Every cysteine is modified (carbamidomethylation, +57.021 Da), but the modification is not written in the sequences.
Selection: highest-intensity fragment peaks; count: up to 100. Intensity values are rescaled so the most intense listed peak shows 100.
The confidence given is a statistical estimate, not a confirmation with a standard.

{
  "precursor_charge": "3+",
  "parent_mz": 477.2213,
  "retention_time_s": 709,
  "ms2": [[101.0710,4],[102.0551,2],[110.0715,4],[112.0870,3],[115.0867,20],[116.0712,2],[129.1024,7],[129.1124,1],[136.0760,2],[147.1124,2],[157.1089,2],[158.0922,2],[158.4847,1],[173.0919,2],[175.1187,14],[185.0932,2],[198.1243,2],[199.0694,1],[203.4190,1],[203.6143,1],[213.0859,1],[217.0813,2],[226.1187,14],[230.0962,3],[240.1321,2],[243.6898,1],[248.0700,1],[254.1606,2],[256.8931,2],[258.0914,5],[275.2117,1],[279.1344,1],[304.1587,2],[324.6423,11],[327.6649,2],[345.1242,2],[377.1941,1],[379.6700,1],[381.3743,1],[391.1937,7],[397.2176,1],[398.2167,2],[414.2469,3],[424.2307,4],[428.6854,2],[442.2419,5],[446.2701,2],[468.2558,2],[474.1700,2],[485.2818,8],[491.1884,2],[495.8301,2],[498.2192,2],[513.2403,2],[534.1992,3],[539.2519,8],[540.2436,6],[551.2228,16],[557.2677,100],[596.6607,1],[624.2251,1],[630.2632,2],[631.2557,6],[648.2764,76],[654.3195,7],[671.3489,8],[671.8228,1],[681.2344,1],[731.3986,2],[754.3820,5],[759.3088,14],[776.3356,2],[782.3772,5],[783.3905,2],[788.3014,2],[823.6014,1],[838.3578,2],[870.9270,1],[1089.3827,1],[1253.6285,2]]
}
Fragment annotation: 175.1187: y1 | 304.1587: y2 | 391.1937: y3 | 551.2228: y4 | 648.2764: y5 | 324.6423: y5++ | 776.3356: y6 | 254.1606: b2 | 442.2419: b4 | 557.2677: b5 | 279.1344: b5++ | 654.3195: b6 | 327.6649: b6++ | 782.3772: b7 | 157.1089: y1-H2O | 158.0922: y1-NH3 | 534.1992: y4-NH3 | 630.2632: y5-H2O | 631.2557: y5-NH3 | 759.3088: y6-NH3 | 379.6700: y6-H2O++ | 428.6854: y7-NH3++ | 424.2307: b4-H2O | 539.2519: b5-H2O | 540.2436: b5-NH3 | 129.1124: a1 | 414.2469: a4 | 754.3820: a7 | 185.0932: internal-PS | 198.1243: internal-PQ-CO | 199.0694: internal-TD-H2O | 213.0859: internal-DP | 217.0813: internal-TD | 226.1187: internal-PQ | 230.0962: internal-PC-CO | 248.0700: internal-CS | 258.0914: internal-PC | 345.1242: internal-PCS | 498.2192: internal-PSTDP | 101.0710: Imm-Q | 102.0551: Imm-E | 112.0870: Imm-R-NH3
Proposed peptide: RPSTDPQPCSER (0.99)
Modifications: only the fixed ones; Monoisotopic mass: 1428.6416 Da; Stretches of unproven order: R1-P2, S3-T4

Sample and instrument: Sample conditions: run type: standard. Fragmented using HCD. Origin: chemical peptide synthesis.